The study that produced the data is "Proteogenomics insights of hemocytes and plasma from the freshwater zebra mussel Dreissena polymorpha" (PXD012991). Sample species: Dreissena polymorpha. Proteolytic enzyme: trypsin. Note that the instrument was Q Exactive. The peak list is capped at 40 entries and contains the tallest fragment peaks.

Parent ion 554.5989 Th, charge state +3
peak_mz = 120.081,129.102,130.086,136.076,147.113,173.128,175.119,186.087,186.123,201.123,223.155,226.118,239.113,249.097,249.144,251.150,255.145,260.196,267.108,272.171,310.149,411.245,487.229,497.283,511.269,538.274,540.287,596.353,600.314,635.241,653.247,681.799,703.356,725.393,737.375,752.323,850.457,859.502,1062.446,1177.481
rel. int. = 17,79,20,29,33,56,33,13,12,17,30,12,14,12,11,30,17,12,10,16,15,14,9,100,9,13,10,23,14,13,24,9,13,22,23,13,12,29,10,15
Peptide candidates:
1. SLVGKDDEDYEHVR [secure]
Mass error: +3.4 ppm
Cleavages seen: 8 of 13
Measured neutral mass: 1660.775 Da
Order taken from the database: S1-L2, G4-K5, D7-D9, H12-V13
Ions assigned: y1 at 175.119; y3 at 411.245; y4 at 540.287; y5 at 703.356; y8 at 1062.446; y9 at 1177.481; y11^2+ at 681.799; b2 at 201.123; a2 at 173.128; imm(Y) at 136.076